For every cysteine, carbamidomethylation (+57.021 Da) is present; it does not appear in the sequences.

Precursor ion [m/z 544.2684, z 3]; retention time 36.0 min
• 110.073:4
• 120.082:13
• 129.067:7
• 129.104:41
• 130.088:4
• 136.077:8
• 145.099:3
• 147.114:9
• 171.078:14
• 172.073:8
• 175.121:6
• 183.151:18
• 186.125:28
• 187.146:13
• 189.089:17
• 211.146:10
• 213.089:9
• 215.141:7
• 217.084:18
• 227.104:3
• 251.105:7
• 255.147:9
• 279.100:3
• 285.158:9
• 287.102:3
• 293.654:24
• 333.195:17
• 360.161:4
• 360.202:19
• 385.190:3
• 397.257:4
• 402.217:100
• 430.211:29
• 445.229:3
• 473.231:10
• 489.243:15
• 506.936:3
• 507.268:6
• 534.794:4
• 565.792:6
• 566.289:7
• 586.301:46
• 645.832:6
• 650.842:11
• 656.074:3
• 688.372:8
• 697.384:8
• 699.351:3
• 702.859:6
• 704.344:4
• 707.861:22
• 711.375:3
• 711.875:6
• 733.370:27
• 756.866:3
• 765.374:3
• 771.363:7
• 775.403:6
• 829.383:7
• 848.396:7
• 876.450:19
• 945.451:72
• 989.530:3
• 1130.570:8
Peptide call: TDNGLGKPDFPEANR (0.99)
Modifications: none
Elemental formula: C69H107N21O25
Calculated mass: 1629.7747 Da
Error: +5.3 ppm
Protein: Potassium voltage-gated channel subfamily A member 6 (KCNA6, P17658)
Position in protein: 492-506
Taxon: Homo sapiens
Neutral mass: 1629.783 Da
Order not shown by the fragments: G4-L5, G6-K7, A13-N14
Peak identities:
y8+ 945.451
y5+ 586.301
int. GK 186.125
y6+ 733.370
y5++ 293.654
y13++ 707.861
y3+ 360.202
b2+ 217.084
a2+ 189.089
y4+ 489.243
imm. F 120.082
y12++ 650.842
y8++ 473.231
int. PD 213.089
int. NGL 285.158
int. NG 172.073
y10+ 1130.570
y10++ isotope 566.289
y7+ 848.396
y1+ 175.121
y10++ 565.792
int. PDF 360.161
y14++ 765.374
y14-NH3++ 756.866
y13-NH3++ 699.351
int. DNG 287.102
int. PE 227.104

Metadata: The sample was taken from Homo sapiens. The peptide ions were fragmented by HCD.